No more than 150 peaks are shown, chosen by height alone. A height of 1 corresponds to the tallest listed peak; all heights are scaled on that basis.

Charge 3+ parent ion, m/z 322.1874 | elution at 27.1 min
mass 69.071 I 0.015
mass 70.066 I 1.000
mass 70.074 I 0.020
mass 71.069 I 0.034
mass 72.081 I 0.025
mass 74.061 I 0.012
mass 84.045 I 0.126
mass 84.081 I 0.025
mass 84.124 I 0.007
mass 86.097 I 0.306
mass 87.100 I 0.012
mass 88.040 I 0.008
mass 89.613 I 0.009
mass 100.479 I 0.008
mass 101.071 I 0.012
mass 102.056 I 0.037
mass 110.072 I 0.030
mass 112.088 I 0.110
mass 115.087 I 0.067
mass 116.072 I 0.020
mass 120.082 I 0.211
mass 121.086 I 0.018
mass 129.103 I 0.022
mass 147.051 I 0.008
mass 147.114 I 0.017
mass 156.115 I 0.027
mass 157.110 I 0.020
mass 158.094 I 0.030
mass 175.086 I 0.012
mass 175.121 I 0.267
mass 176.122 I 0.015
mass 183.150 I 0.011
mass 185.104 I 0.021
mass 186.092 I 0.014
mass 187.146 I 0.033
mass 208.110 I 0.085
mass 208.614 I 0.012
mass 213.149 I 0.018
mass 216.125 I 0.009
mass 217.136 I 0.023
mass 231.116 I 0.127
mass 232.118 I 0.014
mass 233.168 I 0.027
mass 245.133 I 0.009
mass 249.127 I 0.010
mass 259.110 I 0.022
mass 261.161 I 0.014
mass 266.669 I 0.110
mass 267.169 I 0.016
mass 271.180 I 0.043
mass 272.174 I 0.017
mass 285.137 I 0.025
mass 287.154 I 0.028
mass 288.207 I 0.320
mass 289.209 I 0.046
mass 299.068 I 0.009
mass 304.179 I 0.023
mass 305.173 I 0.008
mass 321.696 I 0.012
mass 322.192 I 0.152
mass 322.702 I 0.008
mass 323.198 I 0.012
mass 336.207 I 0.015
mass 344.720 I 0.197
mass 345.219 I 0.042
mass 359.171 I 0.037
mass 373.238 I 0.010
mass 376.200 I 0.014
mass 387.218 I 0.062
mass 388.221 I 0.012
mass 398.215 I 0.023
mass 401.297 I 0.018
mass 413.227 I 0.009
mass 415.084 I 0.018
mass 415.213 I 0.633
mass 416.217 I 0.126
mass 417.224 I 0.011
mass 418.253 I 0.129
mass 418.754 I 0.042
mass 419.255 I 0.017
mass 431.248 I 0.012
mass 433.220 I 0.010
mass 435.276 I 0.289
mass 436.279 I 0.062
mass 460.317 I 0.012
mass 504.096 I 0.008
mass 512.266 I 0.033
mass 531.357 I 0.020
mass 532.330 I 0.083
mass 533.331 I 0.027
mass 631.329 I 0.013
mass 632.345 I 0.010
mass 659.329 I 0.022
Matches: {"EFRPFIR": "99%"}
Monoisotopic mass: 963.5290 Da
Mass error: +11.7 ppm
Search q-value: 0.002
Termini: one end was not made by the enzyme
Residues the ladder does not order: none
Assigned peaks:
  175.121 y1
  288.207 y2
  435.276 y3
  532.330 y4
  266.669 y4++
  344.720 y5++
  418.253 y6++
  433.220 b3
  157.110 y1-H2O
  158.094 y1-NH3
  271.180 y2-NH3
  336.207 y5-NH3++
  259.110 b2-H2O
  415.213 b3-H2O
  208.110 b3-H2O++
  512.266 b4-H2O
  102.056 a1
  249.127 a2
  217.136 internal PF-CO
  233.168 internal FI-CO
  245.133 internal PF
  261.161 internal FI
  304.179 internal FR
  70.066 immonium P
  84.045 immonium E-H2O
  86.097 immonium L/I
  112.088 immonium R-NH3
  120.082 immonium F
  71.069 immonium P M+1
  87.100 immonium L/I M+1
  121.086 immonium F M+1
  176.122 y1 M+1
  208.614 b3-H2O++ M+1
  267.169 y4++ M+1
  289.209 y2 M+1
  345.219 y5++ M+1
  416.217 b3-H2O M+1
  417.224 b3-H2O M+2
  418.754 y6++ M+1
  419.255 y6++ M+2
  436.279 y3 M+1
  533.331 y4 M+1

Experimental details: Sample organism: Homo sapiens. Sample details: strain: HK-2; material: cells. enzyme=trypsin. Peptides were fragmented with HCD and the spectra were recorded on Q Exactive.